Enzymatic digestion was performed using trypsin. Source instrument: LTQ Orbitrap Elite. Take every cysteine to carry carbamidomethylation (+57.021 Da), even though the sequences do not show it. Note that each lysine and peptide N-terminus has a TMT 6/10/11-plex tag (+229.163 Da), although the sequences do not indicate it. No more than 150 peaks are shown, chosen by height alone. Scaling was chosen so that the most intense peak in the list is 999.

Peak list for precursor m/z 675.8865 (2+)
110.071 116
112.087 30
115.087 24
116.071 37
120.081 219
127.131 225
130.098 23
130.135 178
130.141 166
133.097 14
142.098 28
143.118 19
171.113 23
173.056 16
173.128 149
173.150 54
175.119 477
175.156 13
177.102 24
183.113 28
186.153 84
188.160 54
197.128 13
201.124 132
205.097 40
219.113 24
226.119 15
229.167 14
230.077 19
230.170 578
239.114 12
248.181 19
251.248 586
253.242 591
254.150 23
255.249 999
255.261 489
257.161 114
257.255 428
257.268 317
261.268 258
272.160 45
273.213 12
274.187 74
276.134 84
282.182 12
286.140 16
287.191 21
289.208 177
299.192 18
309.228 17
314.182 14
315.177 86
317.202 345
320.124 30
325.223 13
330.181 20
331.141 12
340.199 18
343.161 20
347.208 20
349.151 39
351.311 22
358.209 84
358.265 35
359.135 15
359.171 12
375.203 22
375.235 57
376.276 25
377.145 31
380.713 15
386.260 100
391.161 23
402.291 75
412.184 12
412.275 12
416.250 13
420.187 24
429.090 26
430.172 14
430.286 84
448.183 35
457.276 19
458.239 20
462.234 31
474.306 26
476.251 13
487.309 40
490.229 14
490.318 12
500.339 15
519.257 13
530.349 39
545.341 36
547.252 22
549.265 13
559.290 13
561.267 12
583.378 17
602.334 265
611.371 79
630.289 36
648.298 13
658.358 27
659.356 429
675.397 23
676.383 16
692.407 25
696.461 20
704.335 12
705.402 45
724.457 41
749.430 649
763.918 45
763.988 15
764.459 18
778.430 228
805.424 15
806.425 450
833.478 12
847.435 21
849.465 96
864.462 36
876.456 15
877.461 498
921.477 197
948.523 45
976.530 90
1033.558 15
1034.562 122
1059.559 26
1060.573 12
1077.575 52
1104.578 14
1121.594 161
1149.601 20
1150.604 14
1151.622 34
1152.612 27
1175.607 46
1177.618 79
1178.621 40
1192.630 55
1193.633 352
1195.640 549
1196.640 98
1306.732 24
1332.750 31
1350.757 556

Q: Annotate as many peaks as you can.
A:
mz,ion
175.119,y1
274.187,y2
375.235,y3
474.306,y4
545.341,y5
692.407,y6
749.430,y7
864.462,y8
921.477,y9
1034.562,y10
317.202,b1
430.286,b2
487.309,b3
602.334,b4
659.356,b5
806.425,b6
877.461,b7
976.530,b8
1077.575,b9
257.161,y2-NH3
358.209,y3-NH3
457.276,y4-NH3
847.435,y8-NH3
412.275,b2-H2O
1059.559,b9-H2O
289.208,a1
402.291,a2
778.430,a6
849.465,a7
1350.757,precursor
230.077,int GN[Deamidated]G
254.150,int AVT-H2O
272.160,int AVT
276.134,int GFA
286.140,int IGN[Deamidated]
320.124,int N[Deamidated]GF
343.161,int IGN[Deamidated]G
375.203,int GFAV
377.145,int GN[Deamidated]GF
391.161,int N[Deamidated]GFA
112.087,imm(R-NH3)
120.081,imm(F)
230.170,whole tag
127.131,reporter ion
130.135,reporter ion
130.141,reporter ion

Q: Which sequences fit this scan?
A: SIGN[Deamidated]GFAVTVR
Probability: 99%

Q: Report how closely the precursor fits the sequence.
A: The theoretical value, m/z 675.8826, yields a relative error of +5.8 ppm.

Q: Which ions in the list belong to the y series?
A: y1, y2, y3, y4, y5, y6, y7, y8, y9 and y10.

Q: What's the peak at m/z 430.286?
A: What appears at m/z 430.286 is b2, namely the first 2 residues (SI), charge 1+.